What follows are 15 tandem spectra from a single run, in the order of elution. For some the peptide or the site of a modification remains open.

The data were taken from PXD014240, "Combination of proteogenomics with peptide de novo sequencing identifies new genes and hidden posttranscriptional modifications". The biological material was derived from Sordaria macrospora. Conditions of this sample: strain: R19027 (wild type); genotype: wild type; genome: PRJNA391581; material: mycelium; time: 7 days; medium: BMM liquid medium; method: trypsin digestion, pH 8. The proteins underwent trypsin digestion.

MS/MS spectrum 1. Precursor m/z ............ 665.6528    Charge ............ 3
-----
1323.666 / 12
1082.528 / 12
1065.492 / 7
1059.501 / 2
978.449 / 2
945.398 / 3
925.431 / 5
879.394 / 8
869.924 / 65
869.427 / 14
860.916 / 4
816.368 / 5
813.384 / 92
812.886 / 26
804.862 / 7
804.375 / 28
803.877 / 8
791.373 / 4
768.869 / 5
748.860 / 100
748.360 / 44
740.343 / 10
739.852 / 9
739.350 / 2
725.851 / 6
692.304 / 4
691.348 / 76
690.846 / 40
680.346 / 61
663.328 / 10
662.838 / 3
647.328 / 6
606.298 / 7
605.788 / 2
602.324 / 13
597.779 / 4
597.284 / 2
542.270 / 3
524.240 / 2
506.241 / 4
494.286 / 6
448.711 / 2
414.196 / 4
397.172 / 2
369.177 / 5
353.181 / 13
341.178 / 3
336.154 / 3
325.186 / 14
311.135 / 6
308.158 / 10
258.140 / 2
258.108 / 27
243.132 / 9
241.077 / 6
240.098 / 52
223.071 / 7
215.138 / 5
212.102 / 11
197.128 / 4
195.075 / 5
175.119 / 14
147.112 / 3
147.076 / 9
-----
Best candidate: EQIEN(deam)GLQSVTDGEYRR
Probability correct: 0.95
Error: +1.2 ppm
Taxon: Sordaria macrospora
Neutral mass: 1993.937 Da
Fragment assignments: y1 (175.119); int IE-CO (215.138); b2-H2O (240.098); b2-NH3 (241.077); int IE (243.132); b2 (258.108); b3-H2O (353.181); int N(deam)GLQ (414.196); y7++ (448.711); y3 (494.286); y10-NH3++ (597.284); y10++ (605.788); y4-NH3 (606.298); y5-NH3 (663.328); y5 (680.346); y12++ (690.846); y13-H2O++ (739.350); y13-NH3++ (739.852); y13++ (748.360); y14-H2O++ (803.877); y14-NH3++ (804.375); y14++ (812.886); y15-NH3++ (860.916); y15++ (869.427); y7-NH3 (879.394); y8-NH3 (978.449); y9-NH3 (1065.492); y9 (1082.528); y11 (1323.666)

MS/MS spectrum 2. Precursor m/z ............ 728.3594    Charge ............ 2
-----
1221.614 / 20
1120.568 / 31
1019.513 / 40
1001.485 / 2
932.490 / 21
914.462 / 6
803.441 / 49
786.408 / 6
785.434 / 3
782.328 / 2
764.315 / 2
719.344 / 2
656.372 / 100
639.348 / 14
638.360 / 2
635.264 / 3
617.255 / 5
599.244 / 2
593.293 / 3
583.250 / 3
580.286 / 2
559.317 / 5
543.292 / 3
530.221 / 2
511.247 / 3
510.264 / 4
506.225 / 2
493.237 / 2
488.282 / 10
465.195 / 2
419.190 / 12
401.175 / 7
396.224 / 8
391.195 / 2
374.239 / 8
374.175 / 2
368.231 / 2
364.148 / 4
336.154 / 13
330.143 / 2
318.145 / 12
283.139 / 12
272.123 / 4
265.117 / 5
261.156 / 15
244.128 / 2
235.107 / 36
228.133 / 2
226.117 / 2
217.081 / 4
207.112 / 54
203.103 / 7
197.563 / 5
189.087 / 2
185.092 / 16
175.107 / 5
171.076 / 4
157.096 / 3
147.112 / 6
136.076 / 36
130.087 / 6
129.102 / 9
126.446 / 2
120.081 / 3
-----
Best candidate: AYTTSEFPANLNK
Probability correct: 0.99
Error: +0.1 ppm
Taxon: Sordaria macrospora
Neutral mass: 1454.704 Da
Specificity: one end was not made by the enzyme
Fragment assignments: immonium F (120.081); y1-H2O (129.102); y1-NH3 (130.087); immonium Y (136.076); y1 (147.112); int TS-H2O (171.076); int TT-CO (175.107); int TT-H2O (185.092); int TS (189.087); int TT (203.103); a2 (207.112); int SE (217.081); int NL (228.133); b2 (235.107); y2-NH3 (244.128); y2 (261.156); int YT (265.117); int PAN (283.139); b3-H2O (318.145); b3 (336.154); int SEF (364.148); y3 (374.239); int PANL (396.224); b4-H2O (419.190); int TSEF (465.195); y4 (488.282); b5-H2O (506.225); y9++ (510.264); y5 (559.317); b6-H2O (635.264); y6-NH3 (639.348); y6 (656.372); b7-H2O (782.328); y7-NH3 (786.408); y7 (803.441); y8-H2O (914.462); y8 (932.490); y9 (1019.513); y10 (1120.568); y11 (1221.614)

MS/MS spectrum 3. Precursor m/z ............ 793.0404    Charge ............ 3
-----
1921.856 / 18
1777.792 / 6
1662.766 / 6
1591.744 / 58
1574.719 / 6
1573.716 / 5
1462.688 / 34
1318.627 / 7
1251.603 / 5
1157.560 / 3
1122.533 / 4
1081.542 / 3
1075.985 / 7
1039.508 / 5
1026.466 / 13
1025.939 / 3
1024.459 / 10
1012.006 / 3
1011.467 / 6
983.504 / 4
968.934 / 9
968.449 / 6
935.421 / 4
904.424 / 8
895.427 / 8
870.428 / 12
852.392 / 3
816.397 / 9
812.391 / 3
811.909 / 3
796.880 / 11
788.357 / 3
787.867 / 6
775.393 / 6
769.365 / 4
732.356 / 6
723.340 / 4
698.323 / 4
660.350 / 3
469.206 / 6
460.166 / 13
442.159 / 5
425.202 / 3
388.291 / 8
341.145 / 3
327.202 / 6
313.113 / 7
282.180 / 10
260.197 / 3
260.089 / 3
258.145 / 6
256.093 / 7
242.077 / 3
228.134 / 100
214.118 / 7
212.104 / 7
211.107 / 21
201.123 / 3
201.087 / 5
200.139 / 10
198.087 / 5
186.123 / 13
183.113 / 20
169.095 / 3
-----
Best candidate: LNVDGSAEPNEQVC(gsh)LDKIK
Probability correct: 0.35
Neutral mass: 2376.099 Da
Fragment assignments: int NV-CO (186.123); a2 (200.139); int AE (201.087); b2-NH3 (211.107); int PN (212.104); int NV (214.118); b2 (228.134); int DGS-H2O (242.077); int DGS (260.089); y2 (260.197); b3 (327.202); int EPN (341.145); y3 (388.291); b4-NH3 (425.202); int PNEQ (469.206); y11-NH3++ (787.867); y15++ (968.449); y8 (1251.603); y11-NH3 (1574.719); y11 (1591.744)

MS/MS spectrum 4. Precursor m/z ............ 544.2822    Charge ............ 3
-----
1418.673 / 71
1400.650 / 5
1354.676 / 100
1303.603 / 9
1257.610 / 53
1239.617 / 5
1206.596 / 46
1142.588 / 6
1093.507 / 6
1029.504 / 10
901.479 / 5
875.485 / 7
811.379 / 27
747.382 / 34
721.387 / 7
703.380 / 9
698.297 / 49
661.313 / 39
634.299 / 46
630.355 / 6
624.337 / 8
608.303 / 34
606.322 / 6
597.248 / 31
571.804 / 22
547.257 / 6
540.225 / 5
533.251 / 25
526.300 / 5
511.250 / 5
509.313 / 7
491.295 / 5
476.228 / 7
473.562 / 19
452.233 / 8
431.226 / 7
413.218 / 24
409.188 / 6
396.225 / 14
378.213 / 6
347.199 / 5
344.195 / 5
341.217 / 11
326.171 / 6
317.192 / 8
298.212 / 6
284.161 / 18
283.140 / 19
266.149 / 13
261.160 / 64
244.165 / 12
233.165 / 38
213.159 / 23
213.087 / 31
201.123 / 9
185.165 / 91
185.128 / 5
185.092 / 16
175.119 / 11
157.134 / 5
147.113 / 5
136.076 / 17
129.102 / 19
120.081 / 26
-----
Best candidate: VIPDLN(-nh3)GKLTGMSM(ox)R
Probability correct: 0.70
Also possible: VIPDLN(-nh3)GKLTGM(ox)SMR 0.05
Too few site-determining ions to place the modification firmly.
Neutral mass: 1629.825 Da
Fragment assignments (best match): y1 (175.119); a2 (185.165); b2 (213.159); int N(-nh3)GK (283.140); int IPD (326.171); int LN(-nh3)GK (396.225); y3 (409.188); y13+++ (473.562); y4-CH4SO (476.228); y5-CH4SO (533.251); y4 (540.225); y10++ (547.257); y5 (597.248); int PDLN(-nh3)GK (608.303); y6-CH4SO (634.299); y12++ (661.313); y6 (698.297); y7-CH4SO (747.382); y7 (811.379); y10 (1093.507); y11 (1206.596); y12-H2O (1303.603); y13-CH4SO (1354.676); y13 (1418.673)

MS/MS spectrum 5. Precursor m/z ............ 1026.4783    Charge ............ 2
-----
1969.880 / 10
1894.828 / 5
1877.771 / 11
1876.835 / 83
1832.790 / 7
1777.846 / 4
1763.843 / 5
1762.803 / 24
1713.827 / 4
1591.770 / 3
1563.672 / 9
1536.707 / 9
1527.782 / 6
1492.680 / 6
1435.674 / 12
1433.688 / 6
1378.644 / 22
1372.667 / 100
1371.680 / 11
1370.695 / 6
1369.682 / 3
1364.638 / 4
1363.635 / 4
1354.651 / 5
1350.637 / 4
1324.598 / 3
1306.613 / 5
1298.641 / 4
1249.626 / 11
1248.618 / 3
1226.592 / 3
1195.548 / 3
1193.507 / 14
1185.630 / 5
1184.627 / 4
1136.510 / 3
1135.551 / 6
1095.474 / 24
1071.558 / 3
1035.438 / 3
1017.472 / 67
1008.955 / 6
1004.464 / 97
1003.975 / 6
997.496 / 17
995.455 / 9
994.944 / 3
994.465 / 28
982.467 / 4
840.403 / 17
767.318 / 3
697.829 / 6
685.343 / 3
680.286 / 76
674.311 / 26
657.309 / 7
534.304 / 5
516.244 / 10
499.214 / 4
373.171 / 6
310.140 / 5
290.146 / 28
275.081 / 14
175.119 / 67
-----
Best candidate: none found
Neutral mass: 2050.942 Da

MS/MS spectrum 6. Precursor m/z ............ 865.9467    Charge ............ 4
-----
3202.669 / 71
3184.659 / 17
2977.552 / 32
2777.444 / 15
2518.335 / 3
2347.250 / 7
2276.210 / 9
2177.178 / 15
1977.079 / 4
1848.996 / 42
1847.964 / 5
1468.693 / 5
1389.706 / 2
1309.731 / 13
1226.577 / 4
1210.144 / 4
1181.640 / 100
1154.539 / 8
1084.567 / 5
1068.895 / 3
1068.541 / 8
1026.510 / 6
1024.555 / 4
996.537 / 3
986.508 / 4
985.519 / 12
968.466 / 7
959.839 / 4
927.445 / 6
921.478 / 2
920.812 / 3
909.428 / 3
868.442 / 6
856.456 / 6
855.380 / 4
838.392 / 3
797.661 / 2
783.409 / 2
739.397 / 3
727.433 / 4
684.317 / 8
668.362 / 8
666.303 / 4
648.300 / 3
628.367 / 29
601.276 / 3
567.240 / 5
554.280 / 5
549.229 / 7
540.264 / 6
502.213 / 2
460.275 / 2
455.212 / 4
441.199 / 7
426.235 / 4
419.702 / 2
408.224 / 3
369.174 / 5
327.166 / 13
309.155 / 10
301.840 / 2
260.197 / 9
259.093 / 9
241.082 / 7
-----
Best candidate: EEPQTVEETAAVEAKPVDEVKPVEEVPAAELK
Probability correct: 0.99
Error: +2.0 ppm
Taxon: Sordaria macrospora
Neutral mass: 3459.758 Da
Specificity: one end was not made by the enzyme
Fragment assignments: b2-H2O (241.082); b2 (259.093); y2 (260.197); int PQT-H2O (309.155); int PQT (327.166); int PAAE (369.174); int PQTV (426.235); int PVDE (441.199); int PVEE (455.212); y4 (460.275); int PVDEV (540.264); int PVEEV (554.280); b5-H2O (567.240); y6 (628.367); b6-H2O (666.303); int PVDEVK (668.362); b6 (684.317); y7 (727.433); y9 (985.519); y19++ (1024.555); y11 (1181.640); y12 (1309.731); y17 (1848.996); y18 (1977.079); y20 (2177.178); y21 (2276.210); y22 (2347.250); y26 (2777.444); y28 (2977.552); y30-H2O (3184.659); y30 (3202.669)

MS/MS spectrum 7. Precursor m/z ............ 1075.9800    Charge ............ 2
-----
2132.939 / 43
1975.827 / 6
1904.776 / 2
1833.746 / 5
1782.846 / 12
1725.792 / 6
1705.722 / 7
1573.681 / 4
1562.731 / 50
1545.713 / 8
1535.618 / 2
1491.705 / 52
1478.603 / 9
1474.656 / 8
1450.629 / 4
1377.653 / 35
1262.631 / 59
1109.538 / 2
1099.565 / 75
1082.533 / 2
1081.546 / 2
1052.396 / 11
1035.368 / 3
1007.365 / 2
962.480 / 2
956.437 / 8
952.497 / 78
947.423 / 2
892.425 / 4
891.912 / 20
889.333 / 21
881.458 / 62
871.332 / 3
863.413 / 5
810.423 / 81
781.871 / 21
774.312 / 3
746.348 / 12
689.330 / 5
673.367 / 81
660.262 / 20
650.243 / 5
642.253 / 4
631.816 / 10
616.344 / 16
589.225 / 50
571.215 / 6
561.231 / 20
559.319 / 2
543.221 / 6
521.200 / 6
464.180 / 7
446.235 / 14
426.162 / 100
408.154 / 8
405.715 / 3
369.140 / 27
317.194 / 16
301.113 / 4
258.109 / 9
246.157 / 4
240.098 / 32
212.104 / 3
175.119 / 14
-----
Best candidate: AN(-nh3)AEGYANDYFAAHGGIEAAR
Probability correct: 0.70
Neutral mass: 2149.945 Da
Fragment assignments: y1 (175.119); a3 (212.104); b3 (240.098); y2 (246.157); int AEG (258.109); int AND (301.113); y3 (317.194); b4 (369.140); b5-H2O (408.154); b5 (426.162); y4 (446.235); int YAND (464.180); y5 (559.319); a6 (561.231); b6-H2O (571.215); b6 (589.225); y6 (616.344); y12++ (631.816); b7-H2O (642.253); b7 (660.262); y7 (673.367); y13++ (689.330); y14++ (746.348); b8 (774.312); y15++ (781.871); y8 (810.423); y16++ (863.413); b9-H2O (871.332); y9 (881.458); b9 (889.333); y17++ (891.912); y18-H2O++ (947.423); y10 (952.497); y18++ (956.437); b10-NH3 (1035.368); b10 (1052.396); y11-H2O (1081.546); y11-NH3 (1082.533); y11 (1099.565); y12 (1262.631); y13 (1377.653); y14-NH3 (1474.656); b14 (1478.603); y14 (1491.705); b15 (1535.618); y15-NH3 (1545.713); y15 (1562.731); b17 (1705.722); y16 (1725.792)

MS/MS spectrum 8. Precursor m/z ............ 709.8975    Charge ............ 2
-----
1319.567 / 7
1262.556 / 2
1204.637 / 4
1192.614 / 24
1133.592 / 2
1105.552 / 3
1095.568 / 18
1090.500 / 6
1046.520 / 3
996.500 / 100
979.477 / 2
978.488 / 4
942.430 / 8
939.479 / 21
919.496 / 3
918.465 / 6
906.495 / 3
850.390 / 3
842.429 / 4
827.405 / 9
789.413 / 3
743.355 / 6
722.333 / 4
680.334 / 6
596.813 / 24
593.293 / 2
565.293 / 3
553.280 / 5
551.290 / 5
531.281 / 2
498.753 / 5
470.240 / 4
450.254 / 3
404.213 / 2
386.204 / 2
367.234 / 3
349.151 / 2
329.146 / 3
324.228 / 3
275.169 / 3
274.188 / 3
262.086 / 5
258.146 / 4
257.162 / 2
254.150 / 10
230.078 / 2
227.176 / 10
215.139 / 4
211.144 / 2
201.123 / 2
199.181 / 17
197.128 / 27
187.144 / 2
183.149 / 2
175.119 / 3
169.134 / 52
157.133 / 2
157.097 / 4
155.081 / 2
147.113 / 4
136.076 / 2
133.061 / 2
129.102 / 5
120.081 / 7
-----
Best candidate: ILPVGPVD(-h2o)EIEQK
Probability correct: 0.75
Also possible: ILPVGPVDE(-h2o)IEQK 0.10
Too few site-determining ions to place the modification firmly.
Taxon: Sordaria macrospora
Neutral mass: 1417.780 Da
Fragment assignments (best match): y1-H2O (129.102); y1 (147.113); int GP (155.081); int VG (157.097); int PV-CO (169.134); int LP-CO (183.149); int PV (197.128); a2 (199.181); int LP (211.144); b2 (227.176); int PVG (254.150); y2-H2O (257.162); y2-NH3 (258.146); y2 (275.169); b3 (324.228); int LPVG (367.234); y3-H2O (386.204); y3 (404.213); y8++ (470.240); y9++ (498.753); y11++ (596.813); y6 (743.355); y7 (842.429); y8 (939.479); y9-H2O (978.488); y9-NH3 (979.477); y9 (996.500); y10 (1095.568); y11 (1192.614)

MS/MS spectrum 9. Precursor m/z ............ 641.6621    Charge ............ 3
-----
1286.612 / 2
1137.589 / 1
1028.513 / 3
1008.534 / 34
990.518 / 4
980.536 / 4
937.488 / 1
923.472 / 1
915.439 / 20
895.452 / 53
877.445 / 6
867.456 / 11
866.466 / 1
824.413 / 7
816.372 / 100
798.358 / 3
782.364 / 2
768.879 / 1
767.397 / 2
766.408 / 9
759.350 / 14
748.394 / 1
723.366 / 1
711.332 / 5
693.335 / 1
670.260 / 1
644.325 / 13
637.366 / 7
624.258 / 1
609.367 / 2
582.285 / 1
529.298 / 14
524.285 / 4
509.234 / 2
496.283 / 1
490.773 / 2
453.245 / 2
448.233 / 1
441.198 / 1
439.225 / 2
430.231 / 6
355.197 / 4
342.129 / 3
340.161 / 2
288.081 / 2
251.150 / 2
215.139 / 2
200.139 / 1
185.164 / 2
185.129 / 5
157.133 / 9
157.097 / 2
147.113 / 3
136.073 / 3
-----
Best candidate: ALTTHLEELVGDDVD(-h2o)SVK
Probability correct: 0.75
Also possible: ALTTHLEELVGDDVDS(-h2o)VK 0.15
Too few site-determining ions to place the modification firmly.
Taxon: Sordaria macrospora
Neutral mass: 1921.964 Da
Fragment assignments (best match): y1 (147.113); int VG (157.097); a2 (157.133); b2 (185.129); int LT (215.139); int HL (251.150); int GDD (288.081); int TTH (340.161); y4 (430.231); b8-H2O++ (439.225); b8++ (448.233); int LTTH (453.245); int HLEE (509.234); b5 (524.285); y5 (529.298); a6 (609.367); b6 (637.366); y6 (644.325); b7-H2O (748.394); y7 (759.350); b7 (766.408); y14++ (768.879); y8-H2O (798.358); y8 (816.372); a8 (867.456); b8-H2O (877.445); b8 (895.452); y9 (915.439); a9 (980.536); b9-H2O (990.518); b9 (1008.534); y12 (1286.612)

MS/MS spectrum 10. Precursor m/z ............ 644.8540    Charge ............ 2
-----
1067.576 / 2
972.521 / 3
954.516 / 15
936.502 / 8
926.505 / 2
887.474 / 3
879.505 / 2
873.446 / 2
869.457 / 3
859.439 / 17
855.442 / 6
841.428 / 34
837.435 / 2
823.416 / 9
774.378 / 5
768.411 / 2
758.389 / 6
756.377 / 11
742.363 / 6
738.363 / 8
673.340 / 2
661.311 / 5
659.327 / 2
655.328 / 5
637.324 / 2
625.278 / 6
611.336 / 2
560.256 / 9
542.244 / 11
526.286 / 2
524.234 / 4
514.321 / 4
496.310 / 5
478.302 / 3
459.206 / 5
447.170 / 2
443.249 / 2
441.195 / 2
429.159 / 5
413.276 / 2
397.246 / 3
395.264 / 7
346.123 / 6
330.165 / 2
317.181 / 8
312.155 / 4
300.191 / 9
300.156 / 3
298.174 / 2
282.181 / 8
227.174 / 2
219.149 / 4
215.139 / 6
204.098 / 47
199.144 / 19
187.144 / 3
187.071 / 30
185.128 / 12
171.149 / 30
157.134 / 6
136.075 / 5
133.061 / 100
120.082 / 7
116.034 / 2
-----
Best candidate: VVTLTEDTILAN
Probability correct: 0.99
Error: +1.0 ppm
Taxon: Sordaria macrospora
Neutral mass: 1287.693 Da
Specificity: one end was not made by the enzyme
Fragment assignments: y1-NH3 (116.034); y1 (133.061); int LA-CO (157.134); a2 (171.149); int LA (185.128); y2-NH3 (187.071); int TL-CO (187.144); b2 (199.144); y2 (204.098); int TL (215.139); int IL (227.174); b3-H2O (282.181); y3-NH3 (300.156); b3 (300.191); int DTI-H2O (312.155); y3 (317.181); int DTI (330.165); int TED (346.123); b4-H2O (395.264); b4 (413.276); int DTIL (443.249); int TEDT (447.170); int LTED (459.206); b5-H2O (496.310); b5 (514.321); b7 (758.389); b8-H2O (841.428); b8 (859.439); b9-H2O (954.516); b9 (972.521)

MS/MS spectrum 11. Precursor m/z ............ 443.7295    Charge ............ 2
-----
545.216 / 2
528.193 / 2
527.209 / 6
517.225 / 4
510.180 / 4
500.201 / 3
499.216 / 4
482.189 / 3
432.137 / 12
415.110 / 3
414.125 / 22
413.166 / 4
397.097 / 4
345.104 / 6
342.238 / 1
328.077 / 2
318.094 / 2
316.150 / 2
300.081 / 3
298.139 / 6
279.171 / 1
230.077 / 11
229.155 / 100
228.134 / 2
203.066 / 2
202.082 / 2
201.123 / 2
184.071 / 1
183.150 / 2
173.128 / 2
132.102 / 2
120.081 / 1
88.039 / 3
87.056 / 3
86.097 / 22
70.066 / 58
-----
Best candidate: NDDSILPL
Probability correct: 0.99
Error: +0.1 ppm
Taxon: Sordaria macrospora
Neutral mass: 885.444 Da
Specificity: one end was not made by the enzyme
Fragment assignments: immonium P (70.066); immonium L/I (86.097); a1 (87.056); immonium D (88.039); y1 (132.102); int SI-CO (173.128); int SI (201.123); a2 (202.082); int DS (203.066); y2 (229.155); b2 (230.077); int DSI-H2O (298.139); int DDS-H2O (300.081); int DSI (316.150); int DDS (318.094); b3-NH3 (328.077); y3 (342.238); b3 (345.104); b4-H2O (414.125); b4-NH3 (415.110); b4 (432.137); a5 (517.225); b5-H2O (527.209); b5-NH3 (528.193); b5 (545.216)

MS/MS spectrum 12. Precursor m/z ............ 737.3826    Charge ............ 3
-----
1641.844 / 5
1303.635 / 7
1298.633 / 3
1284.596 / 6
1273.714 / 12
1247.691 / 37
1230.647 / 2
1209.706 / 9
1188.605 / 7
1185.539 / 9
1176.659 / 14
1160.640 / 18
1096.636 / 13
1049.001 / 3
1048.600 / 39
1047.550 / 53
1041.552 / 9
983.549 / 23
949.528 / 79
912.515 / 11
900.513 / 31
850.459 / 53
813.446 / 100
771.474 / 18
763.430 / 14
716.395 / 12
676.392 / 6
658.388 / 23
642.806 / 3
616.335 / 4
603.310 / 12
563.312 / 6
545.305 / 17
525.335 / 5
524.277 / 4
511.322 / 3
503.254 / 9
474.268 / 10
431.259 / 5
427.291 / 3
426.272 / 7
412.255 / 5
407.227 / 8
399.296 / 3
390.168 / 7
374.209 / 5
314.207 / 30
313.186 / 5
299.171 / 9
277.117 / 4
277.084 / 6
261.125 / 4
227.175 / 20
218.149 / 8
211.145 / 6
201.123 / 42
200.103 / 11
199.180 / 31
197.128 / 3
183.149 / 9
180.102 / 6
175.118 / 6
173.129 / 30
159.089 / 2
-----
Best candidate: IPN(deam)DKPLQDFEVPLEAVER
Probability correct: 0.85
Also possible: IPNDKPLQ(deam)DFEVPLEAVER 0.05
Too few site-determining ions to place the modification firmly.
Error: -0.3 ppm
Taxon: Sordaria macrospora
Neutral mass: 2209.126 Da
Fragment assignments (best match): y1 (175.118); a2 (183.149); b2 (211.145); y7++ (407.227); y4 (474.268); b9-NH3++ (503.254); y5 (603.310); y6 (716.395); y7 (813.446); y8 (912.515); y9 (1041.552); b11 (1298.633); y11 (1303.635); y14 (1641.844)

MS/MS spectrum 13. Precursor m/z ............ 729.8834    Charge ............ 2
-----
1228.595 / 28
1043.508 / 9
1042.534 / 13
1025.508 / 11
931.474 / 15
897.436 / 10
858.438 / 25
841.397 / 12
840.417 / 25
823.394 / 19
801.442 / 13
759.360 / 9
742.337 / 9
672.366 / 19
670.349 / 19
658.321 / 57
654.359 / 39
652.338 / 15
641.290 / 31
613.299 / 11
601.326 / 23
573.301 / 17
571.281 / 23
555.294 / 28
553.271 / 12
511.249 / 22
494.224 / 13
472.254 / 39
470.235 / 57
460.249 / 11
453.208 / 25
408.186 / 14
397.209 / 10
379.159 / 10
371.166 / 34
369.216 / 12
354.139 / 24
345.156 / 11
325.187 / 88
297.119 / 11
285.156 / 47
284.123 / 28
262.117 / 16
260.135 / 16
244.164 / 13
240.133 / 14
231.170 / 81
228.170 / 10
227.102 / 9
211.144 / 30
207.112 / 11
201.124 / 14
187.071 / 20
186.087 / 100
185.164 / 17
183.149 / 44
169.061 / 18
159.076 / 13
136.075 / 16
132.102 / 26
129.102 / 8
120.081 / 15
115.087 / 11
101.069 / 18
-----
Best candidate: GEPLNFTVGQGQVI
Probability correct: 0.99
Error: +0.6 ppm
Taxon: Sordaria macrospora
Neutral mass: 1457.752 Da
Specificity: one end was not made by the enzyme
Fragment assignments: immonium Q (101.069); immonium F (120.081); y1 (132.102); a2 (159.076); b2-H2O (169.061); b2 (187.071); y2 (231.170); b3 (284.123); int VGQ (285.156); int PLN (325.187); a4 (369.216); int GQGQ (371.166); b4 (397.209); int PLNF (472.254); b5-NH3 (494.224); b5 (511.249); int PLNFT (573.301); y6 (601.326); b6-NH3 (641.290); b6 (658.321); int PLNFTV (672.366); b7-NH3 (742.337); b7 (759.360); y8 (801.442); b8-H2O (840.417); b8-NH3 (841.397); b8 (858.438); b9-H2O (897.436); y9-NH3 (931.474); b10-H2O (1025.508); b10 (1043.508); b12 (1228.595)

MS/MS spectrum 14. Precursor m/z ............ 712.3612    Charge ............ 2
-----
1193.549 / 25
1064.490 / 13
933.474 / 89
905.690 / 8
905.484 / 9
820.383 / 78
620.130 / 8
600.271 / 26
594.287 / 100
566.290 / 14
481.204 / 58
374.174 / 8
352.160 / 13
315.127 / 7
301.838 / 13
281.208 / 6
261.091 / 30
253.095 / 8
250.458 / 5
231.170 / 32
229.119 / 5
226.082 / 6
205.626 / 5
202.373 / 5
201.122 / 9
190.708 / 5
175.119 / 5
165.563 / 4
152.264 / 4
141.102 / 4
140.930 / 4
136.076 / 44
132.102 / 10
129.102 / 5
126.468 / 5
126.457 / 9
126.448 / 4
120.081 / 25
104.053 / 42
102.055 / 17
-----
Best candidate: DHVEIPELMEVL
Probability correct: 0.99
Error: +1.0 ppm
Taxon: Sordaria macrospora
Neutral mass: 1422.708 Da
Specificity: one end was not made by the enzyme
Fragment assignments: immonium E (102.055); immonium M (104.053); y1 (132.102); int VE-CO (201.122); int VE (229.119); y2 (231.170); b2 (253.095); int ME (261.091); b3 (352.160); int ELM (374.174); b4 (481.204); a5 (566.290); b5 (594.287); int PELME (600.271); b7 (820.383); b8 (933.474); b10 (1193.549)

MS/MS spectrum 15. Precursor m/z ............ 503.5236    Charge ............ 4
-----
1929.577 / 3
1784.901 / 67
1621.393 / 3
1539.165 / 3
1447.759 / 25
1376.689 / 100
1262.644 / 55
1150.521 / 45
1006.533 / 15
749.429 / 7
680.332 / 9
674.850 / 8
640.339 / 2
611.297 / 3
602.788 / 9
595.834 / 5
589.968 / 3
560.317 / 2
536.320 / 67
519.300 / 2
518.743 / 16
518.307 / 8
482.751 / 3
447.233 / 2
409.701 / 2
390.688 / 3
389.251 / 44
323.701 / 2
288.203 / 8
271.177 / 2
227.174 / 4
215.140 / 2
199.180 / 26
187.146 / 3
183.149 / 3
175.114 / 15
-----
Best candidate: LLPLQGFQVLDNVFTLR and a calcium ion in place of two protons (+37.947 Da), position not fixed by the fragments
Probability correct: 0.40
Neutral mass: 2010.065 Da
Fragment assignments: int TL-CO (187.146); a2 (199.180); int TL (215.140); b2 (227.174); y2-NH3 (271.177); y2 (288.203); y3 (389.251); y4-H2O (518.307); y4 (536.320); y6 (749.429); b11 (1262.644); b12 (1376.689); y15 (1784.901)